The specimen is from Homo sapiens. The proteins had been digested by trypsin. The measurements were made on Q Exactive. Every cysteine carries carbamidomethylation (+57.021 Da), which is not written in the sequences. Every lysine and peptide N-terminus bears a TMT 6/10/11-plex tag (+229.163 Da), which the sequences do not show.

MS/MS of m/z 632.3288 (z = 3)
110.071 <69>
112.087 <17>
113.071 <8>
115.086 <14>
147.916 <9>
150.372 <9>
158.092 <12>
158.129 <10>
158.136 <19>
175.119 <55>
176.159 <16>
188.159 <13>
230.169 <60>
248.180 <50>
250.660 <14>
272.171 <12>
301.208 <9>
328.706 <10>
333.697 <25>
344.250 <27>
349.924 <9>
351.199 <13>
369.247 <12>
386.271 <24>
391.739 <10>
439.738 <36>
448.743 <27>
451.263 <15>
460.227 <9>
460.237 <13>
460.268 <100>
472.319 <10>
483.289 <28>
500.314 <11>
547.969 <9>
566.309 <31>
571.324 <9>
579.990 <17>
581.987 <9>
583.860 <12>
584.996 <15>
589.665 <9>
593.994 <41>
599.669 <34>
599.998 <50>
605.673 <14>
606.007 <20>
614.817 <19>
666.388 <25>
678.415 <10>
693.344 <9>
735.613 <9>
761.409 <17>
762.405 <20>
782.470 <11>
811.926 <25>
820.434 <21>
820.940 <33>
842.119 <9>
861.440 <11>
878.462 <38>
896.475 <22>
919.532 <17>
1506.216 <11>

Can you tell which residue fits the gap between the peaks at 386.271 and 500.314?
A gap of 114.043 fits asparagine (N), residue mass 114.043.

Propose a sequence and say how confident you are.
RNPS(+79.97)PDHSYKR (99%)

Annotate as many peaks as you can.
y(1) 175.12 | y(4) 782.47 | y(4) 2+ 391.74 | y(5) 919.53 | y(5) 2+ 460.27 | y(7) 2+ 566.31 | b(1) 386.27 | b(2) 500.31 | b(2) 2+ 250.66 | y(1)-NH3 158.09 | y(3)-NH3 678.42 | y(5)-H2O 2+ 451.26 | b(2)-NH3 483.29 | b(4)-H3PO4 666.39 | b(4)-H3PO4 2+ 333.70 | b(6)-H3PO4 878.46 | b(6)-H3PO4 2+ 439.74 | a(2) 472.32 | parent-H3PO4 3+ 599.67 | imm H 110.07 | imm R-NH3 112.09 | intact tag 230.17 | parent-H3PO4 3+ M+1 600.00